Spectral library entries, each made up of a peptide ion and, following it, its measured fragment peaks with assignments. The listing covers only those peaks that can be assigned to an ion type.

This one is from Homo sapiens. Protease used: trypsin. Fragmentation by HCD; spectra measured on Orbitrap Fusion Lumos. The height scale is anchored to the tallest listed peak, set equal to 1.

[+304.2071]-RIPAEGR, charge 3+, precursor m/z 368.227
112.0872 [0.09] (immonium R-NH3)
141.1024 [0.07] (int(PA-CO))
157.1085 [0.04] (y1-H2O)
158.0925 [0.19] (y1-NH3)
169.0972 [0.09] (int(PA))
173.0921 [0.05] (int(AE-CO))
175.1190 [0.29] (y1)
201.0870 [0.02] (int(AE))
215.1139 [0.12] (y2-NH3)
231.1615 [0.27] (b1(2+))
232.1404 [0.62] (y2)
265.1402 [0.13] (y5(2+))
287.7034 [0.02] (b2(2+))
298.1398 [0.10] (int(PAE))
305.2145 [0.10] (tag ion)
343.1725 [0.03] (y3-H2O)
344.1566 [0.03] (y3-NH3)
355.1612 [0.03] (int(PAEG))
361.1830 [0.12] (y3)
371.7486 [0.03] (b4(2+))
415.1935 [0.03] (y4-NH3)
432.2202 [0.27] (y4)
436.2699 [0.04] (b5(2+))
511.2622 [0.03] (y5-H2O)
512.2462 [0.09] (y5-NH3)
529.2726 [1.00] (y5)
557.3730 [0.15] (b2-NH3)
624.3460 [0.03] (y6-H2O)
625.3309 [0.02] (y6-NH3)
642.3566 [0.30] (y6)
Confidence: very high

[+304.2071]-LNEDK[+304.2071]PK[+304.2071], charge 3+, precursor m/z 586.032
305.2146 [0.37] (tag ion)
390.3038 [0.12] (a1)
418.2989 [0.38] (b1)
451.3205 [0.24] (y1)
490.8417 [0.49] (y3(2+))
530.3629 [0.15] (y2-H2O)
532.3418 [0.12] (b2)
548.3734 [1.00] (y2)
580.3597 [0.08] (prec-NH3(3+))
604.8605 [0.22] (b5(2+))
661.3849 [0.14] (b3)
669.8984 [0.18] (y6(2+))
776.4115 [0.72] (b4)
980.6757 [0.06] (y3)
Confidence: very high

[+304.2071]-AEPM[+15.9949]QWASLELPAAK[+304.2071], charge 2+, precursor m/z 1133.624
159.0915 [0.03] (immonium W)
305.2143 [0.09] (tag ion)
348.2566 [0.06] (a1)
373.1537 [0.04] (int(PM[+15.9949]Q))
376.2515 [0.23] (b1)
451.3200 [0.34] (y1)
477.2994 [0.10] (a2)
505.2942 [0.59] (b2)
522.3573 [0.20] (y2)
593.3945 [0.04] (y3)
602.3458 [0.02] (b3)
685.3837 [0.04] (b4-CH4SO)
690.4469 [1.00] (y4)
749.3816 [0.05] (b4)
803.5308 [0.20] (y5)
804.5341 [0.21] (y5 13C)
813.4424 [0.10] (b5-CH4SO)
877.4376 [0.06] (b5)
914.5653 [0.02] (y6-H2O)
932.5731 [0.07] (y6)
999.5221 [0.04] (b6-CH4SO)
1045.6565 [0.04] (y7)
1063.5214 [0.03] (b6)
1070.5588 [0.06] (b7-CH4SO)
1157.5870 [0.03] (b8-CH4SO)
1203.7250 [0.05] (y9)
1270.6758 [0.02] (b9-CH4SO)
1389.8042 [0.02] (y10)
1399.7164 [0.03] (b10-CH4SO)
1512.8000 [0.05] (b11-CH4SO)
Confidence: very high

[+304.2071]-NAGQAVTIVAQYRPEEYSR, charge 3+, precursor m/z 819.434
175.1189 [0.78] (y1)
262.1510 [0.13] (y2)
305.2147 [0.14] (tag ion)
419.2580 [0.47] (b1)
425.2144 [0.62] (y3)
490.2946 [0.27] (b2)
547.3159 [0.20] (b3)
554.2571 [0.53] (y4)
647.3775 [0.10] (a4)
675.3752 [0.42] (b4)
683.2969 [0.09] (y5)
746.4121 [0.61] (b5)
780.3521 [0.80] (y6)
813.4296 [0.17] (prec-H2O(3+))
813.7645 [0.54] (prec-NH3(3+))
814.0934 [1.00] (prec-NH3(3+) 13C)
838.9755 [0.16] (b13(2+))
839.4770 [0.29] (b13(2+) 13C)
845.4798 [0.41] (b6)
891.4616 [0.09] (y15(2+))
919.4269 [0.23] (y7-NH3)
928.5176 [0.28] (b7-H2O)
946.5281 [0.30] (b7)
952.0230 [0.19] (b15(2+))
952.5248 [0.31] (b15(2+) 13C)
984.0034 [0.30] (y17(2+))
984.5043 [0.47] (y17(2+) 13C)
1016.5425 [0.14] (b16(2+))
1019.5219 [0.27] (y18(2+))
1082.4905 [0.31] (y8-NH3)
1133.0829 [0.14] (b18-NH3(2+))
1158.6779 [0.09] (b9)
1210.5479 [0.35] (y9-NH3)
1281.5865 [0.64] (y10-NH3)
1282.5881 [0.66] (y10-NH3 13C)
1298.6130 [0.11] (y10)
1380.6538 [0.52] (y11-NH3)
1493.7360 [0.18] (y12-NH3)
1494.7382 [0.23] (y12-NH3 13C)
1594.7825 [0.27] (y13-NH3)
1595.7892 [0.39] (y13-NH3 13C)
1611.8109 [0.10] (y13)
1764.8844 [0.09] (y15-NH3)
1765.8973 [0.13] (y15-NH3 13C)
Confidence: very high